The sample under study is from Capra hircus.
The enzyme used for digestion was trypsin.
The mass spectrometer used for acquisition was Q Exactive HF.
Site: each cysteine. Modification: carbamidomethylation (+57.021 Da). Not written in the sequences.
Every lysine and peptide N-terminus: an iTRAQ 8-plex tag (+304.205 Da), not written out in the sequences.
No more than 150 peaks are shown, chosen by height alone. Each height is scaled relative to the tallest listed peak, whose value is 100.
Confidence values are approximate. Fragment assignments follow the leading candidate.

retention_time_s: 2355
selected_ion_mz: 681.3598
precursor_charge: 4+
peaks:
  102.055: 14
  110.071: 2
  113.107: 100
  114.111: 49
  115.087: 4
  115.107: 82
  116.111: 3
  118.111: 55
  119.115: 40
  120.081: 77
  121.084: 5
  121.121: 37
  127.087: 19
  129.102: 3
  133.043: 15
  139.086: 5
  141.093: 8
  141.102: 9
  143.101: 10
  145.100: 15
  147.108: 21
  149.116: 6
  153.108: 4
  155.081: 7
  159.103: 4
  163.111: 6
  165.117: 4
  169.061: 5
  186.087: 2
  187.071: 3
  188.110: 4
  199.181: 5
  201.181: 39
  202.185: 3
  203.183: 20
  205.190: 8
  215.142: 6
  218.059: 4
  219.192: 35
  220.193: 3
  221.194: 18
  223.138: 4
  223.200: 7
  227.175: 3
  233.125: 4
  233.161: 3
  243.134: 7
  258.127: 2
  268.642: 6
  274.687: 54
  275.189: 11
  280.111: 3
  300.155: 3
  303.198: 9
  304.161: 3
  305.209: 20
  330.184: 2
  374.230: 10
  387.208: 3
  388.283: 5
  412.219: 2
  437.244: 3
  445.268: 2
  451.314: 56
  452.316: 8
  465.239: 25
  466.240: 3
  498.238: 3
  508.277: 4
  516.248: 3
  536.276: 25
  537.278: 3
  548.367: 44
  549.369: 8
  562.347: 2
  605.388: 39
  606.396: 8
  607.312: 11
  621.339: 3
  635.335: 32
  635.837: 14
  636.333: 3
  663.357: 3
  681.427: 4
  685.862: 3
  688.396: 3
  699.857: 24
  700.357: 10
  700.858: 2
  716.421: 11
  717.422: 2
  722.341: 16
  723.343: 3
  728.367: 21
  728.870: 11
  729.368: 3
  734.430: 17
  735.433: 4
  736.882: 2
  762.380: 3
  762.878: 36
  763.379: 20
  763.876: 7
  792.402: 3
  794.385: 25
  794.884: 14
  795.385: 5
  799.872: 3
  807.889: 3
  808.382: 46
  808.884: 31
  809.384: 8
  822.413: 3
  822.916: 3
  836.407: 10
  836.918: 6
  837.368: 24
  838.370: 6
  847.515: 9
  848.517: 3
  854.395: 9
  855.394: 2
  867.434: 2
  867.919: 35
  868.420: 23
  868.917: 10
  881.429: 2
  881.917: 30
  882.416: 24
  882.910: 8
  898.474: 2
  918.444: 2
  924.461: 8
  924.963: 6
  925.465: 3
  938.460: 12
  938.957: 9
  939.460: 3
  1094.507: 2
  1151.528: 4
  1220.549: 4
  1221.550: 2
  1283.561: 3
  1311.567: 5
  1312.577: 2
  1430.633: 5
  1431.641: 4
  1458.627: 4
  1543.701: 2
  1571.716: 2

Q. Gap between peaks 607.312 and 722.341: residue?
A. The separation is 115.029, consistent with aspartate (D) at residue mass 115.027.

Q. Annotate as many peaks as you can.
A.
451.314: y1
548.367: y2
274.687: y2++
605.388: y3
303.198: y3++
734.430: y4
847.515: y5
465.239: b1
536.276: b2
607.312: b3
722.341: b4
837.368: b5
635.335: b6++
699.857: b7++
728.367: b8++
808.382: b9++
881.917: b10++
938.460: b11++
716.421: y4-H2O
799.872: b9-NH3++
437.244: a1
508.277: a2
127.087: internal GP-CO
155.081: internal GP
187.071: internal AD
199.181: internal LL-CO
218.059: internal GC
227.175: internal LL
243.134: internal LE
300.155: internal LEG
562.347: internal KE
663.357: internal DDK
792.402: internal DDKE
102.055: imm E
133.043: imm C(cam)
305.209: whole tag
113.107: reporter ion
114.111: reporter ion
115.107: reporter ion
116.111: reporter ion
118.111: reporter ion
119.115: reporter ion
121.121: reporter ion
275.189: y2++ isotope
452.316: y1 isotope
466.240: b1 isotope
537.278: b2 isotope
549.369: y2 isotope
606.396: y3 isotope
635.837: b6++ isotope
636.333: b6++ 2nd isotope
700.357: b7++ isotope
700.858: b7++ 2nd isotope
717.422: y4-H2O isotope
723.343: b4 isotope
728.870: b8++ isotope
729.368: b8++ 2nd isotope
735.433: y4 isotope
808.884: b9++ isotope
809.384: b9++ 2nd isotope
838.370: b5 isotope
848.517: y5 isotope
882.416: b10++ isotope
882.910: b10++ 2nd isotope
938.957: b11++ isotope
939.460: b11++ 2nd isotope

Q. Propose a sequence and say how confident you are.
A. CAADDKEGCFLLEGPK
Assignment confidence: almost certain
Runners-up: none

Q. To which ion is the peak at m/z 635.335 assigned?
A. m/z 635.335 is labelled b6++, which refers to the first 6 residues (CAADDK), charge 2+.